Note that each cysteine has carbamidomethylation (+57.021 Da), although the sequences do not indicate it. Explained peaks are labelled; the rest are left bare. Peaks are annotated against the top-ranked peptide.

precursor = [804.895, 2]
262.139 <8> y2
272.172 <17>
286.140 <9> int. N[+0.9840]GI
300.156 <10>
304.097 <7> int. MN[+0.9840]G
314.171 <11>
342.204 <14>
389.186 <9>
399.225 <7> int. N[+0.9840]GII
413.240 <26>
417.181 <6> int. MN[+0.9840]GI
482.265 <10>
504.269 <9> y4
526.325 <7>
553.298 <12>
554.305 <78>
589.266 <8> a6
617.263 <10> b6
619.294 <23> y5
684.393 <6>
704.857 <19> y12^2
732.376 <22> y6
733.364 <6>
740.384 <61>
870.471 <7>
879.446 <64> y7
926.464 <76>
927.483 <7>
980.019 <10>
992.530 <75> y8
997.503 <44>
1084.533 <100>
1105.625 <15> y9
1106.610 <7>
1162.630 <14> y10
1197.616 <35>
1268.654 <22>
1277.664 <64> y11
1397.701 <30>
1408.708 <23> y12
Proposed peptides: {"AEMN[+0.9840]GIIFIDEIDK": "99%"}
PTMs: deamidation on N4 | Molecular formula: C71H113N15O25S | Matched intensity: 39% | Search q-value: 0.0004 | Source protein: ATP-dependent protease ATPase subunit HslU (hslU, Q1D801) | Residues: 260-273 | Species: Myxococcus xanthus | Precursor neutral mass: 1607.775 Da | Stretches of unproven order: A1-E2, E11-I12, D13-K14

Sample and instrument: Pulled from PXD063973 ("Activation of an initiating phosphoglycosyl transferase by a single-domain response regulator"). The material is from Myxococcus xanthus DK 1622. Conditions of this sample: strain: DK1622 background; material: cells. Digestion was done with trypsin. The mass spectrometer used was Orbitrap Exploris 480, with HCD as the fragmentation method.